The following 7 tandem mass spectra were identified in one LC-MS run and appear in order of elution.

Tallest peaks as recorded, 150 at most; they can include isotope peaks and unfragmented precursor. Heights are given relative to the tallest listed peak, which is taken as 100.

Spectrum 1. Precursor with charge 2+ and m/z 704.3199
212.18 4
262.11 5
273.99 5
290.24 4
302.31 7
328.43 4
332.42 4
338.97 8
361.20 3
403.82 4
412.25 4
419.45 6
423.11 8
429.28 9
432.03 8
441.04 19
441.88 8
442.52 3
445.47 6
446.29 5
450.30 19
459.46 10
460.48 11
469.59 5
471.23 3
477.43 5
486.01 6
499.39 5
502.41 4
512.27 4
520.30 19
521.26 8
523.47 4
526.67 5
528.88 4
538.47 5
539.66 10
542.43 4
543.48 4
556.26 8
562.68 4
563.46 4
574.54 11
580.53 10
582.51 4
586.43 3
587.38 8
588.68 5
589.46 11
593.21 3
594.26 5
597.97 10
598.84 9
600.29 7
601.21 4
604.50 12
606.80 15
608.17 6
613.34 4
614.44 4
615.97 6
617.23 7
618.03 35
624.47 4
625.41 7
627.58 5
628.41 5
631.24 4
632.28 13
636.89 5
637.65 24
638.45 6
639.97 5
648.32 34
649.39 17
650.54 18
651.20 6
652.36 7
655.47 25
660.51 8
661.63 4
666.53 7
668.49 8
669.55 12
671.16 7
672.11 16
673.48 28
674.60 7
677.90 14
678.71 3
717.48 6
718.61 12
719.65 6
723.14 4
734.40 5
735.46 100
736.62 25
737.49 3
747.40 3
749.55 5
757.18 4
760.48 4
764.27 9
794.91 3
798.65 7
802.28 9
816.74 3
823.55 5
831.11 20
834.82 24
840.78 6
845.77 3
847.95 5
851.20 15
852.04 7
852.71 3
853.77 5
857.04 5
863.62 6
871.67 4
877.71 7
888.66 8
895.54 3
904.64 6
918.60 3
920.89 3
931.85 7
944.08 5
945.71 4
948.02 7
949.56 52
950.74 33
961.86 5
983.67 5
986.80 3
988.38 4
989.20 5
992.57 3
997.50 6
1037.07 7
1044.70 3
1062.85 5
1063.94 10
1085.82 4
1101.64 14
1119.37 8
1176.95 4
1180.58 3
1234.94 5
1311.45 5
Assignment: SSGGGLDVSQTEDR [99%]
Precursor error: -1.5 ppm
Bond coverage: 5 of 13
Organism: Gallus gallus
Measured neutral mass: 1406.625 Da
Residues the ladder does not order: S1-L6, D7-V8, T11-E12, D13-R14
Peak annotations: 290.24 = y(2)+, 459.46 = b(6)+, 520.30 = y(4)+, 521.26 = y(4)+ 13C, 648.32 = y(5)+, 649.39 = y(5)+ 13C, 655.47 = b(8)-H2O+, 673.48 = b(8)+, 674.60 = b(8)+ 13C, 717.48 = y(6)-H2O+, 735.46 = y(6)+, 736.62 = y(6)+ 13C, 760.48 = b(9)+, 888.66 = b(10)+, 949.56 = y(8)+, 950.74 = y(8)+ 13C, 1101.64 = y(10)-H2O+ or b(12)-NH3+

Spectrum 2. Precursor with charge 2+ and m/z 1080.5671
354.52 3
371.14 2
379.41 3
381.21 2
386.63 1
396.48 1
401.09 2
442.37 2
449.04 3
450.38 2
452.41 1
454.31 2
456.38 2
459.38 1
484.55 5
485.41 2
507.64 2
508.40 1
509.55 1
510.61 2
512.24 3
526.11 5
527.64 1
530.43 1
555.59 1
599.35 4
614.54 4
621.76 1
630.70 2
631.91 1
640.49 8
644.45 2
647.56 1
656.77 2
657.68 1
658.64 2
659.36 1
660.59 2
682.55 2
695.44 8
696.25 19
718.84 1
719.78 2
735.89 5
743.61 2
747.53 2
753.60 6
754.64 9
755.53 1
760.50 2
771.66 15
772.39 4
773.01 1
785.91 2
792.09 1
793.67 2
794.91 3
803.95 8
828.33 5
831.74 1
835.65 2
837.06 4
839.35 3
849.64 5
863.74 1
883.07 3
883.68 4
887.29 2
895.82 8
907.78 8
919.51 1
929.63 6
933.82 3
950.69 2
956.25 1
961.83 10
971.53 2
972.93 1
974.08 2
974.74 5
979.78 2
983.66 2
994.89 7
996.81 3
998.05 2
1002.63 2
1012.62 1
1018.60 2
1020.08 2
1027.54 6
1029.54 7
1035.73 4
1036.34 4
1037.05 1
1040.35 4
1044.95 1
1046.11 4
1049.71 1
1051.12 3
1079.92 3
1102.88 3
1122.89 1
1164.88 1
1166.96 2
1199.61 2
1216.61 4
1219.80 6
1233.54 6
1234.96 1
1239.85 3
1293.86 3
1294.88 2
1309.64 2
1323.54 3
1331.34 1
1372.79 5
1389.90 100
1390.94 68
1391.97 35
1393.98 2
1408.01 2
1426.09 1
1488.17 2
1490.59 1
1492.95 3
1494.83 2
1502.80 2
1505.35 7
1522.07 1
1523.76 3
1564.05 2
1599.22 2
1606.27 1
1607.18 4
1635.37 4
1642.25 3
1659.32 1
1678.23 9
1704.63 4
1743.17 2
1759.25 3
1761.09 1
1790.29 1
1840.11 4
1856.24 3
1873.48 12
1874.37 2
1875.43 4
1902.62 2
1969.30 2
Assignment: IQEIATDPGAEKNYKVDLR [99%]
Precursor error: -1.2 ppm
Bond coverage: 5 of 18
Measured neutral mass: 2159.120 Da
Residues the ladder does not order: I1-E3, I4-D7, P8-A10, K12-Y14, K15-R19
Peak annotations: 354.52 = b(3)-NH3+, 630.70 = y(5)+, 695.44 = y(12)++, 743.61 = a(7)+, 753.60 = b(7)-H2O+, 754.64 = b(7)-NH3+, 755.53 = b(7)-NH3+ 13C, 771.66 = b(7)+, 895.82 = y(16)++, 996.81 = b(10)+, 1035.73 = y(8)+, 1389.90 = y(12)+, 1390.94 = y(12)+ 13C, 1856.24 = b(17)-NH3+, 1969.30 = b(18)-NH3+

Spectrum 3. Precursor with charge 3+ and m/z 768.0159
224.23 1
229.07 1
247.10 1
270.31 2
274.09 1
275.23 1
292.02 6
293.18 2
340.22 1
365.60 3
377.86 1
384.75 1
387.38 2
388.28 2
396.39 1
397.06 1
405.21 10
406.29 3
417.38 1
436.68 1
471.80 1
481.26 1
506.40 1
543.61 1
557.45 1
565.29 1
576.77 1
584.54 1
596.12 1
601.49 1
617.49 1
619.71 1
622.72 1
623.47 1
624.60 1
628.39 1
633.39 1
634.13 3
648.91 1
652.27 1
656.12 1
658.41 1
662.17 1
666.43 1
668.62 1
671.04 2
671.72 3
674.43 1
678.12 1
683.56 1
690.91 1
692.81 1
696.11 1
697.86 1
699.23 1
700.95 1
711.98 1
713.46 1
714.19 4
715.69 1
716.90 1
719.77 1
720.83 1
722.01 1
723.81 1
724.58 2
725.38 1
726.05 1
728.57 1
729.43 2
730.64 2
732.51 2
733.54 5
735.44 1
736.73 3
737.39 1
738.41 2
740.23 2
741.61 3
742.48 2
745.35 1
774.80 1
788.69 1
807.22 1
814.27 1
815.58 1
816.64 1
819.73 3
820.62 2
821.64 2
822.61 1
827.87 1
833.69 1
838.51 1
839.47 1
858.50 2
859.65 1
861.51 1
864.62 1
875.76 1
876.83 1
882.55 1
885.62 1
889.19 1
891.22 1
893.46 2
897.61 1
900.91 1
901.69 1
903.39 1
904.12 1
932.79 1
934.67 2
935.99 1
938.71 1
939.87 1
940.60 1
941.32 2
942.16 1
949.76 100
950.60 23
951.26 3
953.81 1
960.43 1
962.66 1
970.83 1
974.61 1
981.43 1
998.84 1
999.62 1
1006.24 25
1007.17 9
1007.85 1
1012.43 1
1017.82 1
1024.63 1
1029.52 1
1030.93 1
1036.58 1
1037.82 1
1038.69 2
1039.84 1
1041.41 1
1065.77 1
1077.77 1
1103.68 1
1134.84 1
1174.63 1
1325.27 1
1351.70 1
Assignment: YKIPYVGC(cam)FHGANETTC(cam)ER [90%]
Precursor error: -2.1 ppm
Bond coverage: 4 of 18
Organism: Gallus gallus
Measured neutral mass: 2301.026 Da
Residues the ladder does not order: Y1-K2, P4-Y5, V6-G7, C8-R19
Peak annotations: 292.02 = b(2)+, 388.28 = b(3)-NH3+, 405.21 = b(3)+, 406.29 = b(3)+ 13C, 741.61 = y(12)++, 819.73 = y(14)++, 949.76 = y(16)++, 1006.24 = y(17)++

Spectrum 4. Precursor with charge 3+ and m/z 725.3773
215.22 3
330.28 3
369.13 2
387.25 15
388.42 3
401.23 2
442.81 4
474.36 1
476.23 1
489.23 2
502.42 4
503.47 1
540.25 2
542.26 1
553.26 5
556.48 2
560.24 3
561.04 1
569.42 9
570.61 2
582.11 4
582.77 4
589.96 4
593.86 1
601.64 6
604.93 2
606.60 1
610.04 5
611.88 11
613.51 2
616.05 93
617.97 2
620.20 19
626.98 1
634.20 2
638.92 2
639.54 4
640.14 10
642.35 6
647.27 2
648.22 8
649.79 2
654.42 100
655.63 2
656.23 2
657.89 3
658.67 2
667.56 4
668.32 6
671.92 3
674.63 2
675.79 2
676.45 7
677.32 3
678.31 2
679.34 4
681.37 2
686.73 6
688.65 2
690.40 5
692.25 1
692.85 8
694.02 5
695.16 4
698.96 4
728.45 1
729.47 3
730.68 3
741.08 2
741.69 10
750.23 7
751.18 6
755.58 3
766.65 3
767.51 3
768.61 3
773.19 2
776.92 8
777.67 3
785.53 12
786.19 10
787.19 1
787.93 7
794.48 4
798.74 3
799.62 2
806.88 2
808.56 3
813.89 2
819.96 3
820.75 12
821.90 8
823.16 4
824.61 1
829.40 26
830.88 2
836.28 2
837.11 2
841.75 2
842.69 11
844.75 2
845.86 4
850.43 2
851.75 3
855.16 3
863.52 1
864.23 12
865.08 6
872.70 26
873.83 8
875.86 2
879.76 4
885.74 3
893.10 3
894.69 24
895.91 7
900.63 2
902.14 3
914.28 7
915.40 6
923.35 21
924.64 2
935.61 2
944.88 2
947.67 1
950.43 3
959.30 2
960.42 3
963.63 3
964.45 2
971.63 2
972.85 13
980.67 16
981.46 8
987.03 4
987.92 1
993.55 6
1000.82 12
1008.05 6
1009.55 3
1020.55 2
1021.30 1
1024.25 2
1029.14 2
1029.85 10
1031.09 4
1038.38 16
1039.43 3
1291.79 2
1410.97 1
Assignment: VDDTSSAFITPRPREDVLR [99%]
Precursor error: -1.2 ppm
Bond coverage: 11 of 18
Organism: Gallus gallus
Measured neutral mass: 2173.110 Da
Residues the ladder does not order: A7-I9, P11-E15, V17-L18
Peak annotations: 215.22 = b(2)+, 387.25 = y(3)+, 388.42 = y(3)+ 13C, 502.42 = y(4)+, 503.47 = y(4)+ 13C, 569.42 = y(9)++, 616.05 = y(16)+++, 620.20 = y(10)++, 654.42 = y(17)+++, 785.53 = y(13)++, 829.40 = y(14)++, 872.70 = y(15)++, 894.69 = b(16)++, 923.35 = y(16)++, 980.67 = y(17)++, 1000.82 = b(18)++, 1038.38 = y(18)++

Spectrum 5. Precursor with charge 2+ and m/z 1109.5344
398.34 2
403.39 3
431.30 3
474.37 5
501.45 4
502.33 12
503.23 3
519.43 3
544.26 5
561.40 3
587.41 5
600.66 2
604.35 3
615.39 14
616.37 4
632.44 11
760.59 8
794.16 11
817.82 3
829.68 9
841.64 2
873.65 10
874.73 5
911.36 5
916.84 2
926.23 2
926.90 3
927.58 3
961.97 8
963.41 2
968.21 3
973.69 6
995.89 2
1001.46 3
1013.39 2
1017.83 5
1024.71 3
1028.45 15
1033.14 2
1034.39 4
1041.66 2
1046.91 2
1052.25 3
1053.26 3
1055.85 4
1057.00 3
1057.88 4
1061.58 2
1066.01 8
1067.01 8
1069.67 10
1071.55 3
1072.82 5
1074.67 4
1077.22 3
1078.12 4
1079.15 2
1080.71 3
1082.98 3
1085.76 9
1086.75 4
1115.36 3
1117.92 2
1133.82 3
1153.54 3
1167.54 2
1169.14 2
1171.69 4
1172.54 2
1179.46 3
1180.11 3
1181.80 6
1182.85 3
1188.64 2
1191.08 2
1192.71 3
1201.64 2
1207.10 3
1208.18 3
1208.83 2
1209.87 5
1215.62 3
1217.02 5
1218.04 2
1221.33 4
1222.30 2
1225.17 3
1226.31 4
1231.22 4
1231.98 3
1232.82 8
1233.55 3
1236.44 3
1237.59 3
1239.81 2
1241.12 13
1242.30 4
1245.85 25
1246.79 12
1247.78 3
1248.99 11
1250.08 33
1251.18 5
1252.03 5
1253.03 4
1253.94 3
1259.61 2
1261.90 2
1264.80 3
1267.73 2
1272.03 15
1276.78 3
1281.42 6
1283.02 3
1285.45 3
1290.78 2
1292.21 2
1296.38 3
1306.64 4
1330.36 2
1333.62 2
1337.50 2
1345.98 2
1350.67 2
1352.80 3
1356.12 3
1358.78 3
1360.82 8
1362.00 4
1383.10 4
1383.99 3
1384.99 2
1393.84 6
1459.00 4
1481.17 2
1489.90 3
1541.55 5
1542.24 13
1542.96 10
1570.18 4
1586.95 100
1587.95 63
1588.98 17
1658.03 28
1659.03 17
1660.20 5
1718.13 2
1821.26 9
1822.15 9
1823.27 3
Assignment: IGNIYAPEDC(cam)PDLC(cam)VNIVR [99%]
Precursor error: -0.7 ppm
Bond coverage: 11 of 18
Measured neutral mass: 2217.054 Da
Residues the ladder does not order: I1-I4, P11-D12, N16-R19
Peak annotations: 398.34 = b(4)+, 501.45 = y(4)+, 600.66 = y(5)+, 615.39 = b(6)-NH3+, 616.37 = b(6)-NH3+ 13C, 632.44 = b(6)+, 760.59 = y(6)+, 794.16 = y(13)++, 829.68 = y(14)++, 841.64 = b(8)-NH3+, 873.65 = y(7)+, 874.73 = y(7)+ 13C, 973.69 = b(9)+, 1085.76 = y(9)+, 1086.75 = y(9)+ 13C, 1245.85 = y(10)+, 1246.79 = y(10)+ 13C, 1360.82 = y(11)+, 1362.00 = y(11)+ 13C, 1489.90 = y(12)+, 1586.95 = y(13)+, 1587.95 = y(13)+ 13C, 1658.03 = y(14)+, 1659.03 = y(14)+ 13C

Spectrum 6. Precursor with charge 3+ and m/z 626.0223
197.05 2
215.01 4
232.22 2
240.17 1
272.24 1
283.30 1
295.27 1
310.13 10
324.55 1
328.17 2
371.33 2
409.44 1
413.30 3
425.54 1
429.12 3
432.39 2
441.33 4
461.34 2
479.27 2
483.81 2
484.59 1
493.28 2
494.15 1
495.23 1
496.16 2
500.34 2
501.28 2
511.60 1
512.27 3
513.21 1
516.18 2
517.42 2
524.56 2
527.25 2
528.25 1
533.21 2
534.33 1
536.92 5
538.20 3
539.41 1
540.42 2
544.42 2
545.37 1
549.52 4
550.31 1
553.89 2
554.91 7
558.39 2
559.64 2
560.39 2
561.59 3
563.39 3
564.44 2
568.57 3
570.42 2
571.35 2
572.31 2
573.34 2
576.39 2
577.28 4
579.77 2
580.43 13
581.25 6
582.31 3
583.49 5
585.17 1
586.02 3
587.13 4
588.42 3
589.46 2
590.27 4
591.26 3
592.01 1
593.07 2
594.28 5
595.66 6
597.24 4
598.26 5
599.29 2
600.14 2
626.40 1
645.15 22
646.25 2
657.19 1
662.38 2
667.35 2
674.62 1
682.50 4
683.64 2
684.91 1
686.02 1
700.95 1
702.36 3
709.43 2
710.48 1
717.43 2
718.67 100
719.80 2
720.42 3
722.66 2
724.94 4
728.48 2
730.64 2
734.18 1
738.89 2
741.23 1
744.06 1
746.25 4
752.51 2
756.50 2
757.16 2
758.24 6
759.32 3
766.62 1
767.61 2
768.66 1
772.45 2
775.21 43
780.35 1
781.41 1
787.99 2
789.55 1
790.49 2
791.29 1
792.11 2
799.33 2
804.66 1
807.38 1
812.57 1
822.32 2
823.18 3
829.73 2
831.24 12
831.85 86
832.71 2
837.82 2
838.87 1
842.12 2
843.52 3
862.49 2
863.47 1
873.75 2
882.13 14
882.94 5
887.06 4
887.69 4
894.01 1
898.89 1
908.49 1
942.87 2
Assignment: ITLIFESSEIRLLEGR [99%]
Precursor error: -0.8 ppm
Bond coverage: 5 of 15
Measured neutral mass: 1875.045 Da
Residues the ladder does not order: F5-E6, S7-R16
Peak annotations: 310.13 = b(3)-H2O+, 328.17 = b(3)+, 441.33 = b(4)+, 580.43 = y(10)++, 645.15 = y(11)++ or b(11)++, 718.67 = y(12)++, 775.21 = y(13)++, 831.85 = y(14)++, 882.13 = y(15)++

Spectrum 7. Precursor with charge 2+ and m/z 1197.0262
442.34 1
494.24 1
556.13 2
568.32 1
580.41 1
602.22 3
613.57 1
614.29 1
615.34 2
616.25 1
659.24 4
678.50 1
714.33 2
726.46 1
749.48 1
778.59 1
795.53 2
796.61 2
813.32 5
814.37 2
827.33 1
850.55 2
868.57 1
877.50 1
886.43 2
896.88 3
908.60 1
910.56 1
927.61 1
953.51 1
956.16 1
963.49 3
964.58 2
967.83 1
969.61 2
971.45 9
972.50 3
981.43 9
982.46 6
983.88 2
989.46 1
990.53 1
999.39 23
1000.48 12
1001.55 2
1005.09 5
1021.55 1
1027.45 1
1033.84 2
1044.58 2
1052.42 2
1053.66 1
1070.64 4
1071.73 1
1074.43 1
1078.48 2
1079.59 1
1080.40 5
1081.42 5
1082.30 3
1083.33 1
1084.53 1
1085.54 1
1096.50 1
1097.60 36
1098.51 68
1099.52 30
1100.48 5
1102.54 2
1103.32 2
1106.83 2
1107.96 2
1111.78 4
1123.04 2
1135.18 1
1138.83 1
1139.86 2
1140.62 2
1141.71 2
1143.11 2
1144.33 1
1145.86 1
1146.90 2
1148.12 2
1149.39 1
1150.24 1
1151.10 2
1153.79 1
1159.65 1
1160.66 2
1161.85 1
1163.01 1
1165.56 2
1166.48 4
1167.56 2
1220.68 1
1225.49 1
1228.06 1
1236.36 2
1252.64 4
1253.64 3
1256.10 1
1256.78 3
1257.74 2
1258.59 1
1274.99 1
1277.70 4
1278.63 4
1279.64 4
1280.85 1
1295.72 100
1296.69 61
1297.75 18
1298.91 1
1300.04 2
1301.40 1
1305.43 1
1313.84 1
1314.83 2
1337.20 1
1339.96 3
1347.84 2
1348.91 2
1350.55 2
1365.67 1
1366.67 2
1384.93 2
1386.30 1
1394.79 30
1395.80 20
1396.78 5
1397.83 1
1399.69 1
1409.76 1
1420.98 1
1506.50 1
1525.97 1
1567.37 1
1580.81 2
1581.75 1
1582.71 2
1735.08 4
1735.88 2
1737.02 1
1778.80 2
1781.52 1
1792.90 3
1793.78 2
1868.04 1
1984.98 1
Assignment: GDPDGC(cam)GPGWVPTPGGC(cam)LGFFSR [90%]
Precursor error: +0.6 ppm
Bond coverage: 8 of 22
Organism: Gallus gallus
Measured neutral mass: 2392.038 Da
Residues the ladder does not order: G1-D4, G5-C6, P8-G9, P12-T13, P14-G16, C17-R23
Peak annotations: 602.22 = b(6)+, 659.24 = b(7)+, 813.32 = b(9)+, 814.37 = b(9)+ 13C, 886.43 = y(7)+, 971.45 = a(10)+, 981.43 = b(10)-H2O+, 999.39 = b(10)+, 1005.09 = y(19)++, 1080.40 = b(11)-H2O+, 1097.60 = y(10)+, 1098.51 = b(11)+, 1099.52 = b(11)+ 13C, 1277.70 = y(12)-H2O+, 1295.72 = y(12)+, 1394.79 = y(13)+, 1395.80 = y(13)+ 13C, 1580.81 = y(14)+, 1581.75 = y(14)+ 13C

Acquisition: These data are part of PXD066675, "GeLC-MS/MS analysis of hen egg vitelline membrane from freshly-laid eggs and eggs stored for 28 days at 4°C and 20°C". Taxon: Gallus gallus. Recorded for this sample: strain: Lohmann Tradition laying hens; material: egg vitelline membrane; time: 28 days storage; treatment: storage at 20 °C. The digestion used trypsin. Data acquired on LTQ Orbitrap Velos. Fragment m/z values are accurate only to about 0.5.